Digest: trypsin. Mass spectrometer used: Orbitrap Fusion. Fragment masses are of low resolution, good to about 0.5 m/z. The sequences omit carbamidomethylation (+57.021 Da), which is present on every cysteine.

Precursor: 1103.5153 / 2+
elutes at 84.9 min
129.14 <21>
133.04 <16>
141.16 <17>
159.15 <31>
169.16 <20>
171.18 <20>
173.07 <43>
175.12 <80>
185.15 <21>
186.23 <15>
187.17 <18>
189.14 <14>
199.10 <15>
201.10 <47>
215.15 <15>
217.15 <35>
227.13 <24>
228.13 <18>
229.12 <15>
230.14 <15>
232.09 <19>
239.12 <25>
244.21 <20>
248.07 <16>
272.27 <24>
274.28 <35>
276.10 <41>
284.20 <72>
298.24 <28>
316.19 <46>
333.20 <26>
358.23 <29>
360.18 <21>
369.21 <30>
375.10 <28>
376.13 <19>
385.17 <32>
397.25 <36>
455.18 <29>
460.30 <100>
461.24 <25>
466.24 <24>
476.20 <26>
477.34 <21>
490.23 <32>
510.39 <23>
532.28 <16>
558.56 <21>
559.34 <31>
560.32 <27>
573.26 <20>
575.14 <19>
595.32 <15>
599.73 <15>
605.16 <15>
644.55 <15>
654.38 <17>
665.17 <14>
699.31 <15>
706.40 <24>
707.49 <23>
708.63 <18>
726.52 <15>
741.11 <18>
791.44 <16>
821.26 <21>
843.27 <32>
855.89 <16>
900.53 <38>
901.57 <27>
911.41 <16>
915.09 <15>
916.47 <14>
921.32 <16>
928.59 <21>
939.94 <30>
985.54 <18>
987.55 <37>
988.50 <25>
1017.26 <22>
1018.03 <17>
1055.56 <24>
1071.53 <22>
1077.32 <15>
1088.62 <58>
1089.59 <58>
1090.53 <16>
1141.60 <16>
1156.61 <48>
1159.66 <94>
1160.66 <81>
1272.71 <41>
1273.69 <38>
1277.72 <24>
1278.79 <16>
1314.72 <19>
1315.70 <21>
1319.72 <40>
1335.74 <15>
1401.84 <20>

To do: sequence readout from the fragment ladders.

The precursor ion (m/z 1103.5153, charge 2+) has a neutral mass of 2205.016 Da.

Reading from the C-terminal end, the y series starts at water plus a proton (19.018):
y1 175.12: +156.10 = R
y2 274.28: +99.16 = V
y3 460.30: +186.02 = W
y4 559.34: +99.04 = V
y5 706.40: +147.06 = F
y7 900.53: +194.13 = perhaps G + H, or P + P (order unknown)
y8 987.55: +87.02 = S
y9 1088.62: +101.07 = T
y10 1159.66: +71.04 = A
y11 1272.71: +113.05 = L/I
y12 1401.84: +129.13 = E
Subtract the last y ion from the whole peptide (MH+): 804.18 = a stretch that the mass alone does not identify

Stepping through the b ions from the N-terminus, beginning from a proton (1.007):
b2 201.10: +200.09 = perhaps A + E, or L/I + S, or T + V (order unknown)
b3 316.19: +115.09 = D
b4 476.20: +160.01 = C(+57.02)
b5 575.14: +98.94 = V

The complement of y 1401.84 lies 230.05 from b 575.14: perhaps D + D, or E + T, or M + V (order unknown)

The steps fix {200.09}DCV{230.05}ELATS{194.13}FVWVR, where a mass stands for residues that they leave open. Read L as L or I.

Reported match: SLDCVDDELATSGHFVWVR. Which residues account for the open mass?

The gap of 200.09 is SL, calculated 200.116.
The gap of 230.05 is DD, calculated 230.054.
The gap of 194.13 is GH, calculated 194.080.
Its calculated mass is 2205.016 Da, and the precursor gives 2205.016.

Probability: 99%
Fragment matches: 175.12 y1; 274.28 y2; 460.30 y3; 559.34 y4; 706.40 y5; 900.53 y7; 987.55 y8; 1088.62 y9; 1159.66 y10; 1272.71 y11; 1401.84 y12; 201.10 b2; 316.19 b3; 476.20 b4; 575.14 b5; 1071.53 y9-NH3; 1141.60 y10-H2O; 298.24 b3-H2O; 173.07 a2; 159.15 imm W; 461.24 y3 iso1; 901.57 y7 iso1; 988.50 y8 iso1; 1160.66 y10 iso1; 1273.69 y11 iso1